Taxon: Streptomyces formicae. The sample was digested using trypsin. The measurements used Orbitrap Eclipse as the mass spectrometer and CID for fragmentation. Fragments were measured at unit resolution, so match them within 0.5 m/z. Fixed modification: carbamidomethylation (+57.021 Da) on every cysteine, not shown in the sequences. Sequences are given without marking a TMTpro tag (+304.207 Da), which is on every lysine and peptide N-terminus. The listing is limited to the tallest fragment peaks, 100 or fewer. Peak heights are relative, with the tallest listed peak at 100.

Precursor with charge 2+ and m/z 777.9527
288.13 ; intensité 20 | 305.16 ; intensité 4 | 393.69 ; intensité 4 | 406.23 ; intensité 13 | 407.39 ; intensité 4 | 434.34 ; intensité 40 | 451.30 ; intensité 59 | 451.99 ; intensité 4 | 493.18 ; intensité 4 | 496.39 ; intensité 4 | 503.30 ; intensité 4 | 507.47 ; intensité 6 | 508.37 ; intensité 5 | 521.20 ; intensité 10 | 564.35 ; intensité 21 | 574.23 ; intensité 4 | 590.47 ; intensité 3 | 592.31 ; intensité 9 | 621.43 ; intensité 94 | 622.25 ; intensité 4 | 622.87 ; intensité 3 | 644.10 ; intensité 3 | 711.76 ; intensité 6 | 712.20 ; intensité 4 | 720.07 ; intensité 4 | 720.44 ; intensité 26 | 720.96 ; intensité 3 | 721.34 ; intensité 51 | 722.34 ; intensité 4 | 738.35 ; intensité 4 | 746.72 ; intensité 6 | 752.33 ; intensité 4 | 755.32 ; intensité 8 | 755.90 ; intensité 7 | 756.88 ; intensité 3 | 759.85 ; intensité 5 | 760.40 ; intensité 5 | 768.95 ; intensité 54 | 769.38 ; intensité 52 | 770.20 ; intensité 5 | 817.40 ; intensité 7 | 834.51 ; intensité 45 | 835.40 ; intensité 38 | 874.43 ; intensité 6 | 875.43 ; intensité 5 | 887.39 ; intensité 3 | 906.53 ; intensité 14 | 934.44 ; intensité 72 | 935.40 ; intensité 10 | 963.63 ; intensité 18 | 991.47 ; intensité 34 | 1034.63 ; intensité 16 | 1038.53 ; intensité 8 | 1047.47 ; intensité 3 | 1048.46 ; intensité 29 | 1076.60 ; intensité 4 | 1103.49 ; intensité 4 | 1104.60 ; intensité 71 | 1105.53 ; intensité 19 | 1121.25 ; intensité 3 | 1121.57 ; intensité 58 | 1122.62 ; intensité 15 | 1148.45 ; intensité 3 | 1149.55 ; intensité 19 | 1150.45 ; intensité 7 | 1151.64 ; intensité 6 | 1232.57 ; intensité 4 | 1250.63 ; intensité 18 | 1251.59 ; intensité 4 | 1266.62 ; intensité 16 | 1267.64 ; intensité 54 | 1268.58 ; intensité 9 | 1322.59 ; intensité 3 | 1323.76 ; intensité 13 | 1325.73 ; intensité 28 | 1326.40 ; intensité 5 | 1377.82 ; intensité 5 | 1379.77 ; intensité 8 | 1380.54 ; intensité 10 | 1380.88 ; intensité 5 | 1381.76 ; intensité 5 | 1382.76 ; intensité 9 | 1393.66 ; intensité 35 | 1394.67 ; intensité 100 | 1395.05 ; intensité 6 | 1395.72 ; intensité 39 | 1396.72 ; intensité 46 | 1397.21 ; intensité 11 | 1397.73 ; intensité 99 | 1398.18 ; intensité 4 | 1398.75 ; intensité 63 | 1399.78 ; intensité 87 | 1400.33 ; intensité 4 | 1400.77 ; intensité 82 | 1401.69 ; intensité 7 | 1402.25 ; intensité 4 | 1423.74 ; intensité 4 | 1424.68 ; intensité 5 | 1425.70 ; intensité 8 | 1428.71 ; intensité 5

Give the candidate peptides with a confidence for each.
ESAENVGLK, probability 0.99

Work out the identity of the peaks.
- 406.23: a1
- 434.34: b1
- 451.30: y1
- 493.18: a2
- 503.30: b2-H2O
- 521.20: b2
- 564.35: y2 or a3
- 574.23: b3-H2O
- 592.31: b3
- 621.43: y3
- 622.25: y3 iso1
- 720.44: y4
- 721.34: b4
- 722.34: b4 iso1
- 768.95: precursor-H2O^2
- 834.51: y5
- 934.44: b6
- 935.40: b6 iso1
- 963.63: y6
- 991.47: b7
- 1034.63: y7
- 1076.60: a8
- 1104.60: b8
- 1105.53: b8 iso1
- 1121.57: y8
- 1122.62: y8 iso1

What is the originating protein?
non-specific serine/threonine protein kinase (KY5_4098c, A0A291QC80), residues 390 to 398.